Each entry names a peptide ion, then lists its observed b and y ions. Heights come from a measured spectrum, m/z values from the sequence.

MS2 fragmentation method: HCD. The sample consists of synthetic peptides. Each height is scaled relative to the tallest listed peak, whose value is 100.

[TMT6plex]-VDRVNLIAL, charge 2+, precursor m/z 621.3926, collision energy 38
132.10 : 16 = y(1)
203.14 : 27 = y(2)
329.24 : 8 = b(1)
350.22 : 3 = b(4)^2
407.24 : 42 = b(5)^2
444.27 : 19 = b(2)
463.78 : 77 = b(6)^2
520.33 : 100 = b(7)^2
555.85 : 68 = b(8)^2
600.37 : 5 = b(3)
798.52 : 15 = y(7)
813.48 : 8 = b(5)
913.55 : 6 = y(8)
926.56 : 18 = b(6)
1039.65 : 8 = b(7)
1110.68 : 3 = b(8)

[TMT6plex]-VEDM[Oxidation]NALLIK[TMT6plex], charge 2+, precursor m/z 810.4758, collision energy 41
329.24 : 44 = b(1)
376.28 : 90 = y(1)
458.28 : 33 = b(2)
489.36 : 54 = y(2)
573.31 : 100 = b(3)
602.44 : 41 = y(3)
715.53 : 23 = y(4)
720.34 : 5 = b(4)
786.57 : 15 = y(5)
834.39 : 8 = b(5)
900.61 : 14 = y(6)
905.42 : 14 = b(6)
1018.51 : 8 = b(7)
1131.59 : 5 = b(8)

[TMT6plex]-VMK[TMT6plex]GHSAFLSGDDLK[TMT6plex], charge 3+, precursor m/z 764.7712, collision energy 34
329.24 : 32 = b(1)
376.28 : 100 = y(1)
409.27 : 6 = b(3)^2
437.78 : 12 = b(4)^2
460.28 : 12 = b(2)
489.36 : 79 = y(2)
506.31 : 44 = b(5)^2
549.83 : 60 = b(6)^2
585.35 : 59 = b(7)^2
604.39 : 42 = y(3)
658.88 : 53 = b(8)^2
715.42 : 24 = b(9)^2
719.41 : 10 = y(4)
758.94 : 6 = b(10)^2
776.44 : 25 = y(5)
817.54 : 7 = b(3)
844.96 : 14 = b(12)^2
863.47 : 55 = y(6)
874.56 : 9 = b(4)
902.48 : 25 = b(13)^2
959.02 : 5 = b(14)^2
976.55 : 27 = y(7)
982.54 : 10 = y(14)^2
1011.62 : 5 = b(5)
1123.62 : 18 = y(8)
1169.69 : 4 = b(7)
1194.66 : 11 = y(9)
1281.69 : 12 = y(10)
1418.75 : 5 = y(11)
1475.77 : 6 = y(12)

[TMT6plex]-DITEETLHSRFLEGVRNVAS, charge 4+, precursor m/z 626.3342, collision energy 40
106.05 : 25 = y(1)
177.09 : 11 = y(2)
345.20 : 84 = b(1)
458.28 : 92 = b(2)
471.25 : 10 = b(10)^3
491.26 : 14 = y(13)^3
546.30 : 9 = y(5)
559.33 : 84 = b(3)
584.81 : 7 = b(8)^2
600.98 : 2 = b(13)^3
619.99 : 3 = b(14)^3
624.35 : 12 = y(11)^2
645.37 : 6 = y(6)
667.86 : 52 = y(12)^2
688.37 : 100 = b(4)
702.39 : 29 = y(7)
705.05 : 7 = b(16)^3
706.37 : 11 = b(10)^2
736.39 : 92 = y(13)^2
743.06 : 14 = b(17)^3
776.08 : 4 = b(18)^3
779.91 : 3 = b(11)^2
792.93 : 30 = y(14)^2
817.41 : 59 = b(5)
831.43 : 14 = y(8)
836.45 : 2 = b(12)^2
843.46 : 24 = y(15)^2
900.97 : 3 = b(13)^2
907.98 : 11 = y(16)^2
918.46 : 26 = b(6)
929.48 : 5 = b(14)^2
944.52 : 5 = y(9)
972.50 : 7 = y(17)^2
979.02 : 3 = b(15)^2
1023.02 : 3 = y(18)^2
1031.55 : 5 = b(7)
1091.58 : 8 = y(10)

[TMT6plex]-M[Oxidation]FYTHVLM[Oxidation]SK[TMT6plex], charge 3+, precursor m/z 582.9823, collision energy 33
305.68 : 5 = y(3)^2
362.22 : 6 = y(4)^2
376.28 : 21 = y(1)
377.21 : 3 = b(1)
463.23 : 100 = b(5)^2
463.31 : 57 = y(2)
480.28 : 8 = y(6)^2
512.76 : 32 = b(6)^2
524.27 : 6 = b(2)
530.80 : 2 = y(7)^2
569.30 : 10 = b(7)^2
610.34 : 39 = y(3)
612.34 : 2 = y(8)^2
642.82 : 3 = b(8)^2
687.34 : 13 = b(3)
723.43 : 53 = y(4)
788.39 : 51 = b(4)
822.50 : 12 = y(5)
925.44 : 8 = b(5)

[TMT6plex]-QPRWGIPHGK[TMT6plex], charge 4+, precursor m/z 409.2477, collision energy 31
285.68 : 7 = y(3)^2
306.19 : 3 = b(3)^2
334.21 : 7 = y(4)^2
358.23 : 6 = b(1)
376.28 : 14 = y(1)
399.23 : 1 = b(4)^2
401.23 : 5 = b(8)^3
419.26 : 1 = y(6)^2
426.25 : 3 = y(9)^3
427.75 : 33 = b(5)^2
433.30 : 74 = y(2)
484.29 : 100 = b(6)^2
512.30 : 3 = y(7)^2
532.81 : 10 = b(7)^2
570.36 : 14 = y(3)
601.34 : 2 = b(8)^2
638.88 : 2 = y(9)^2
667.41 : 2 = y(4)
854.48 : 2 = b(5)

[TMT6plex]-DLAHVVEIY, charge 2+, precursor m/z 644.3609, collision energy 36
182.08 : 3 = y(1)
295.17 : 2 = y(2)
333.69 : 100 = b(4)^2
345.20 : 2 = b(1)
383.23 : 38 = b(5)^2
432.76 : 13 = b(6)^2
458.28 : 4 = b(2)
497.28 : 17 = b(7)^2
529.32 : 42 = b(3)
666.38 : 28 = b(4)
765.45 : 5 = b(5)
864.51 : 1 = b(6)
993.56 : 1 = b(7)

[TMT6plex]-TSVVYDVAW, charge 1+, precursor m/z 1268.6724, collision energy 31
331.22 : 6 = b(1)
418.25 : 12 = b(2)
517.32 : 32 = b(3)
616.39 : 39 = b(4)
779.45 : 14 = b(5)
894.48 : 100 = b(6)
993.55 : 32 = b(7)
1064.58 : 23 = b(8)

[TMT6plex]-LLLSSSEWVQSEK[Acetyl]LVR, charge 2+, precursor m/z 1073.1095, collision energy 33
175.12 : 28 = y(1)
274.19 : 8 = y(2)
343.25 : 100 = b(1)
387.27 : 7 = y(3)
456.34 : 87 = b(2)
557.38 : 22 = y(4)
569.42 : 54 = b(3)
656.45 : 33 = b(4)
658.35 : 7 = y(10)^2
686.42 : 9 = y(5)
743.49 : 16 = b(5)
773.45 : 12 = y(6)
830.52 : 14 = b(6)
901.51 : 21 = y(7)
959.56 : 43 = b(7)
1000.58 : 18 = y(8)
1145.64 : 17 = b(8)
1186.66 : 25 = y(9)
1244.71 : 19 = b(9)
1315.70 : 10 = y(10)
1372.77 : 15 = b(10)
1402.73 : 14 = y(11)
1489.76 : 17 = y(12)
1576.80 : 40 = y(13)
1689.88 : 19 = y(14)
1802.96 : 15 = y(15)

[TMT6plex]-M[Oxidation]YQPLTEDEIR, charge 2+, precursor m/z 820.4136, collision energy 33
175.12 : 59 = y(1)
288.20 : 100 = y(2)
377.21 : 21 = b(1)
417.25 : 65 = y(3)
532.27 : 24 = y(4)
540.27 : 9 = b(2)
661.32 : 6 = y(5)
668.33 : 24 = b(3)
762.36 : 9 = y(6)
875.45 : 6 = y(7)
878.46 : 6 = b(5)
972.50 : 68 = y(8)
1100.56 : 9 = y(9)
1263.62 : 18 = y(10)
1352.62 : 6 = b(9)

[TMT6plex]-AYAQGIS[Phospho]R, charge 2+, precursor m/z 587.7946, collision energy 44
175.12 : 45 = y(1)
301.21 : 100 = b(1)
464.27 : 94 = b(2)
535.31 : 88 = b(3)
663.37 : 48 = b(4)
720.39 : 44 = b(5)
833.47 : 2 = b(6)